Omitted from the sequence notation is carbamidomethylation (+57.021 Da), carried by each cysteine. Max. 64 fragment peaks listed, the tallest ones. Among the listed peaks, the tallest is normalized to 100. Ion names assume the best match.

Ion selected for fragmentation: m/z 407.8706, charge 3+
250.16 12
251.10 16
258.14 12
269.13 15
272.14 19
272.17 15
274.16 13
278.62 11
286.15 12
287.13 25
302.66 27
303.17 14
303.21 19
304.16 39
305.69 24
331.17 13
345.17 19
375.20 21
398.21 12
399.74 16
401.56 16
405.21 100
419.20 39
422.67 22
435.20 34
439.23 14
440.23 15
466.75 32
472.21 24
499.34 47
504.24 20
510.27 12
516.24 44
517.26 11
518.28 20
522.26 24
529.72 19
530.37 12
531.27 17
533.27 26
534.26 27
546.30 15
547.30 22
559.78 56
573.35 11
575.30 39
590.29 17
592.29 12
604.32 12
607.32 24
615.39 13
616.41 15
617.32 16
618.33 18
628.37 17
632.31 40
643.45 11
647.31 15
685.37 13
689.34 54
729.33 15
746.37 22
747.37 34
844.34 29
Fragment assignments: 304.16: y2+ +ER, 405.21: y3+ +T, 533.27: y4+ +Q, 590.29: y5+ +G, 647.31: y6+ +G, 419.20: b3+ +FRD, 518.28: b4+ +V, 575.30: b5+ +G, 632.31: b6+ +G, 689.34: b7+ +G, 345.17: b7++, 286.15: y2-H2O+, 287.13: y2-NH3+, 516.24: y4-NH3+, 258.14: y4-H2O++, 547.30: a5+, 604.32: a6+
Proposed peptide: FRDVGGGQTER
Probability: 0.99
Formula: C50H80N18O18
Theoretical neutral mass: 1220.5898 Da
Precursor error: +0.1 ppm
Bonds covered: 7 of 10
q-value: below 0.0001
Neutral mass: 1220.590 Da
Order not fixed by the main ion series: F1-D3, E10-R11

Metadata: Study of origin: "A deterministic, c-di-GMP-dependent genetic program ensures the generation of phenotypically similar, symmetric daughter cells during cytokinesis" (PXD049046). The biological material was derived from Myxococcus xanthus. Sample conditions: material: cells; treatment: biotin 100 µM and cephalexin 35 µg/ml; time: 4 h; medium: 1% CTT liquid medium; extract: streptavidin enrichment of biotinylated proteins, on-bead tryptic digest. Cleaved with trypsin. The fragmentation method was HCD, and the measurements were made on Orbitrap Exploris 480.